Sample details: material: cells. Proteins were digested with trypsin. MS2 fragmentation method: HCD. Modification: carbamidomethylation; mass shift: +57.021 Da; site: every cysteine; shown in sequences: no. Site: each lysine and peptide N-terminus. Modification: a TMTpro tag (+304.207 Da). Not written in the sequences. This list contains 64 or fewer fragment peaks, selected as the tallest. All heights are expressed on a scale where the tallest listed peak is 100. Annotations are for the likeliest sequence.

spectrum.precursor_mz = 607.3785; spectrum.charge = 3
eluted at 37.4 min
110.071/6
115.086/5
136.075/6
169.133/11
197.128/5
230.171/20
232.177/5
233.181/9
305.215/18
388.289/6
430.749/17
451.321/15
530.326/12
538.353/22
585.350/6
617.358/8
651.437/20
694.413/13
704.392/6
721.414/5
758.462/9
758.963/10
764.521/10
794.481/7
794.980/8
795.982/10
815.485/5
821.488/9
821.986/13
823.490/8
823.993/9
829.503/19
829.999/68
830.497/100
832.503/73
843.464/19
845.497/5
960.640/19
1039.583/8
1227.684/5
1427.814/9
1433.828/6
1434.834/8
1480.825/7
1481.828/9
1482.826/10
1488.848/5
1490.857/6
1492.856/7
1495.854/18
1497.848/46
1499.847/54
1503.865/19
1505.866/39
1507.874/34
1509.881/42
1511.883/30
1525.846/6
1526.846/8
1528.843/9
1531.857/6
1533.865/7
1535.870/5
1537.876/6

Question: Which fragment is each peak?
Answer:
| m/z | ion |
|---|---|
| 305.215 | intact tag |
| 430.749 | b5²⁺ |
| 451.321 | y1 |
| 530.326 | b2 |
| 538.353 | y2 |
| 585.350 | b8²⁺ |
| 617.358 | b3 |
| 651.437 | y3 |
| 704.392 | b4 |
| 764.521 | y4 |
| 843.464 | b5-NH3 |
| 960.640 | y6 |
| 1039.583 | b7-NH3 |

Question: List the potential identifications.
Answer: PQSSRPVLLSK, 99%

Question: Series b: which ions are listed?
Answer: b2, b3, b4, b5 and b8.